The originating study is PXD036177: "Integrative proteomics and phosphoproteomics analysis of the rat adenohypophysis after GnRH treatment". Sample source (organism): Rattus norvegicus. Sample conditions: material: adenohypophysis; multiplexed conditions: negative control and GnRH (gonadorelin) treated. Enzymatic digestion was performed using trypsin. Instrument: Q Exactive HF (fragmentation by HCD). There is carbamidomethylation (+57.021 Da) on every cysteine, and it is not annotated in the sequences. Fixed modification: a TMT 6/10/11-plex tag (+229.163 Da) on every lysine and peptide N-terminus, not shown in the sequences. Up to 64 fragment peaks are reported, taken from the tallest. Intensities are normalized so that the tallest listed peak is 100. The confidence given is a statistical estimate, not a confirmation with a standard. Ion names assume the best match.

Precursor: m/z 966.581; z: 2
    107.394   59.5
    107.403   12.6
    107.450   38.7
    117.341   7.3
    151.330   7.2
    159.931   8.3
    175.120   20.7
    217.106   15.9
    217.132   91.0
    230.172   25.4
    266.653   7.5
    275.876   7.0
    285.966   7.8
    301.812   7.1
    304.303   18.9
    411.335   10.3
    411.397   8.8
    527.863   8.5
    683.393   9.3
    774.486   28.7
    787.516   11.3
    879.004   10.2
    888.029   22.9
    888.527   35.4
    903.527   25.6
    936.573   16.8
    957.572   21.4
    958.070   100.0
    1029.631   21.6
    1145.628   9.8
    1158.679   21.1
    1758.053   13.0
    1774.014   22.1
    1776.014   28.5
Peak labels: 175.120 y1 +R | 774.486 y4 +QNK | 903.527 y5 +E | 1145.628 y7 +IE | 787.516 b3 +AKE | 1029.631 b5 +IE | 1158.679 b6 +E | 1758.053 b9 +QNK | 957.572 prec-H2O++ | 958.070 prec-NH3++ | 230.172 cleaved tag
Suggested sequence: AKEIEEQNKR
P(correct): 0.90
Modifications: only the fixed ones
Molecular formula: C75[13C]12H149N20[15N]3O25
Theoretical neutral mass: 1931.1409 Da
Explained intensity: 39%
Cleavages seen: 4 of 9
Neutral mass: 1931.147 Da
Residues whose order the peaks leave open: A1-E3, I4-E5, Q7-K9